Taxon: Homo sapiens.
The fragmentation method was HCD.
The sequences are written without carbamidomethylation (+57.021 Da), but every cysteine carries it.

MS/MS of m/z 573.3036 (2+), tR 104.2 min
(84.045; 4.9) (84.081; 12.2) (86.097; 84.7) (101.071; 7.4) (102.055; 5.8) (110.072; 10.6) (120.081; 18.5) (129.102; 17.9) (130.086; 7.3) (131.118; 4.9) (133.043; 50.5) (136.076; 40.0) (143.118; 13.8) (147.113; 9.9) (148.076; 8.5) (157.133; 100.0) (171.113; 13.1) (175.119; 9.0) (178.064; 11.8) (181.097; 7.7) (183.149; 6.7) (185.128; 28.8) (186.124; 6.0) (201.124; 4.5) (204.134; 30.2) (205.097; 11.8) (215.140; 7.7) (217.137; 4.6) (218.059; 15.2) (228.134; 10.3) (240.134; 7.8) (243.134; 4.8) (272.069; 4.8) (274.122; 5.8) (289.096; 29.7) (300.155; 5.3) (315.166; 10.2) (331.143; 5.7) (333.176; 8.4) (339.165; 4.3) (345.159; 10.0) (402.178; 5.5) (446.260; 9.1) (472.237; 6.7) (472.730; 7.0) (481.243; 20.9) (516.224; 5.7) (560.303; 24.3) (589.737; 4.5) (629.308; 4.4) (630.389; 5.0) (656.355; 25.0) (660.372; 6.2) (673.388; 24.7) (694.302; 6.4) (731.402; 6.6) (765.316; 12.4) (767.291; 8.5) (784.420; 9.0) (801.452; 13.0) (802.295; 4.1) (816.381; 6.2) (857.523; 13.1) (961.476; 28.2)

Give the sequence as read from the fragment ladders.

The uncharged mass of the precursor at m/z 573.3036 (2+) is 1144.593 Da.

For the y series, read from the C-terminus and start from water plus a proton (19.018):
y1 147.113: +128.095 = K
y2 204.134: +57.021 = G
y3 333.176: +129.042 = E
y4 446.260: +113.084 = L/I
y5 560.303: +114.043 = N
y6 673.388: +113.085 = L/I
y7 801.452: +128.064 = Q
y8 961.476: +160.024 = C(+57.02)
Subtracting the last y ion from MH+: 184.12 = maybe A + L/I; order not shown

b series | from N-terminus | start H+ (1.007):
b2 185.128: +184.121 = maybe A + L/I; order not shown
b3 345.159: +160.031 = C(+57.02)

The steps fix <gap 184.121>CQLNLEGK, where a mass stands for residues that they leave open. L is written for L/I.

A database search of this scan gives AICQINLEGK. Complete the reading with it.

184.121 Da is AI, whose residues add up to 184.121.
The peptide's calculated mass is 1144.591 Da.

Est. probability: 99%
Identified fragments: [(157.133, "a2"), (86.097, "Imm-L/I"), (133.043, "Imm-C(cam)"), (204.134, "y2"), (289.096, "int(CQ)"), (185.128, "b2"), (961.476, "y8"), (656.355, "y6-NH3"), (673.388, "y6"), (560.303, "y5"), (481.243, "y8++"), (129.102, "y1-H2O"), (801.452, "y7"), (84.081, "Imm-K-NH3"), (228.134, "int(IN)"), (315.166, "y3-H2O"), (345.159, "b3"), (147.113, "y1"), (446.260, "y4"), (784.420, "y7-NH3"), (333.176, "y3"), (215.140, "int(LE-CO)"), (101.071, "Imm-Q"), (130.086, "y1-NH3"), (472.730, "y8-NH3++"), (472.237, "y8-H2O++"), (186.124, "y2-H2O"), (102.055, "Imm-E"), (274.122, "int(IC)"), (516.224, "int(CQIN)"), (402.178, "int(ICQ)"), (300.155, "int(LEG)"), (84.045, "Imm-E-H2O"), (243.134, "int(LE)")]